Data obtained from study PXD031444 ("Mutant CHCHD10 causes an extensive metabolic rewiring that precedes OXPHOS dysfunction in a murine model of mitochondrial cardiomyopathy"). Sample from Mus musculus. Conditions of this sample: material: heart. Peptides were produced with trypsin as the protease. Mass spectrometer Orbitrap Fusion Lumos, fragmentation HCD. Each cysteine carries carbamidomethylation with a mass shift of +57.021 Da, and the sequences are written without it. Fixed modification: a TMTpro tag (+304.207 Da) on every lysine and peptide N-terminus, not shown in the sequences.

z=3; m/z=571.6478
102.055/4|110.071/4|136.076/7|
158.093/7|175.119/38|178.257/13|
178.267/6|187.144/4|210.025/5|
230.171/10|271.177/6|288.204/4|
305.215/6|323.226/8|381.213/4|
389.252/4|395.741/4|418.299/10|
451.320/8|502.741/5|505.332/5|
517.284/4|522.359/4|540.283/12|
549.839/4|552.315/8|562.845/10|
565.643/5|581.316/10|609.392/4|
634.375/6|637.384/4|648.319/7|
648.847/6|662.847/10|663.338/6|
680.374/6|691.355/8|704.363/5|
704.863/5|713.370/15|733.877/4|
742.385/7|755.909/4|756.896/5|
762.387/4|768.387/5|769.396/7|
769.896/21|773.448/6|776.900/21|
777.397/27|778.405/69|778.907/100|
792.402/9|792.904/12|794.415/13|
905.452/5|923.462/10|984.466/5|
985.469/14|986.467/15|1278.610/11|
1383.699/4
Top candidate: LSERENQYTLR
Certainty: 99%
Not ruled out: none
Chemical formula: C67[13C]7H122N20[15N]2O24
Precursor error: +2.2 ppm
Matched intensity: 38%
Backbone bonds with an ion: 10 of 10
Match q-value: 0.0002
From protein: Laminin subunit alpha-4 (Lama4, P97927)
Protein positions: 318-328
Organism: Mus musculus
Stretches of unproven order: none
Peaks accounted for:
102.055	immonium E
136.076	immonium Y
158.093	y1-17
175.119	y1
271.177	y2-17
288.204	y2
305.215	intact tag
389.252	y3
395.741	b4^2+
418.299	b1
505.332	b2
517.284	b6^2+
540.283	y8^2+
552.315	y4
565.643	precursor-18^3+
581.316	b7^2+
634.375	b3
648.319	y10^2+
662.847	b8^2+
680.374	y5
704.363	b9-18^2+
704.863	b9-17^2+
713.370	b9^2+
773.448	b4-17
777.397	y6-17
794.415	y6
905.452	y7-18
923.462	y7
1278.610	y10-17